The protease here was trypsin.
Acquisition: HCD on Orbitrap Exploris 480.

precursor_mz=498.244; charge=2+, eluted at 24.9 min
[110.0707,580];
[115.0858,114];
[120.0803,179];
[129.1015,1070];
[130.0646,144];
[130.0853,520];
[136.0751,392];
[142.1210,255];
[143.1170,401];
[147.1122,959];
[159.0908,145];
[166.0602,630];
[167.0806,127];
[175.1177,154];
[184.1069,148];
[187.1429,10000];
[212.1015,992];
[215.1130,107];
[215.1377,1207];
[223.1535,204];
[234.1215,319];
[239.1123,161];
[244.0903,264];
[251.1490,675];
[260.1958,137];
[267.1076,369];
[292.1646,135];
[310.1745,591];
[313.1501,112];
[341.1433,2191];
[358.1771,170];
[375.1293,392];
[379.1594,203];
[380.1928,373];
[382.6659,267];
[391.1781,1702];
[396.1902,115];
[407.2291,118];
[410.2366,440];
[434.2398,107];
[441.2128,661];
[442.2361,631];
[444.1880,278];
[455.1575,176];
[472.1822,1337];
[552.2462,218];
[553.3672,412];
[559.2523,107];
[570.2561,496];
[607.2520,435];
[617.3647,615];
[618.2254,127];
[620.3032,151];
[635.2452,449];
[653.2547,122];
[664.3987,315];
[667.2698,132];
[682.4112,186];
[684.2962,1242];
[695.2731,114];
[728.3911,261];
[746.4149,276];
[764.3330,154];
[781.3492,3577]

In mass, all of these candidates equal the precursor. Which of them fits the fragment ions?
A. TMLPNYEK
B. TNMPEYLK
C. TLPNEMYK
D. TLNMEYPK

C fits best.

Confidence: very high, 99%
Peak assignments: y1-H2O at 129.1015; y1-NH3 at 130.0853; imm Y at 136.0751; y1 at 147.1122; int(PN-CO) at 184.1069; a2 at 187.1429; int(PN) at 212.1015; b2 at 215.1377; int(NE) at 244.0903; y2-H2O at 292.1646; y2 at 310.1745; int(PNE) at 341.1433; int(NEM) at 375.1293; y6-NH3 2+ at 382.6659; y6 2+ at 391.1781; y3 at 441.2128; int(PNEM) at 472.1822; y4-H2O at 552.2462; y4 at 570.2561; int(PNEMY) at 635.2452; y5-NH3 at 667.2698; y5 at 684.2962; y6 at 781.3492